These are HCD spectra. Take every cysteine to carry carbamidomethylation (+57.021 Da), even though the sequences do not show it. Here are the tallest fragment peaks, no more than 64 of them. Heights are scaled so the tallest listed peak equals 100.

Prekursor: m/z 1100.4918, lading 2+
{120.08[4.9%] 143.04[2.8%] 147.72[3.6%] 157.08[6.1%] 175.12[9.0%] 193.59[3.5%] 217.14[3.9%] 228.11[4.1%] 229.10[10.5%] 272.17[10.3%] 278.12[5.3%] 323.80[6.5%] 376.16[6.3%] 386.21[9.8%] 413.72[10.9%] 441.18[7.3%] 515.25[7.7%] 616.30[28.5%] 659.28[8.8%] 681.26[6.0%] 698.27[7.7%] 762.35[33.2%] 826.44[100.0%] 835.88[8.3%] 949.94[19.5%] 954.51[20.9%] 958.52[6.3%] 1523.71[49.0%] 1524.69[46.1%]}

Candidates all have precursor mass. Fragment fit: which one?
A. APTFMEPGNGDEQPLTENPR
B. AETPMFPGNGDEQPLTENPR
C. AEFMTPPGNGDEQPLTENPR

Option: B; peptide: AETPMFPGNGDEQPLTENPR. Totals of matched b and y ions: 9 for A, 11 for B and 9 for C.

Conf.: very likely, 90%
Fragment ions: imm(F) (120.08); y_1+ (175.12); internal-PM (229.10); y_2+ (272.17); internal-PMF (376.16); y_3+ (386.21); y_4+ (515.25); y_5+ (616.30); b_6-H2O+ (659.28); y_14++ (762.35); y_7+ (826.44); y_15++ (835.88); y_17++ (949.94); y_8+ (954.51); y_14+ (1523.71)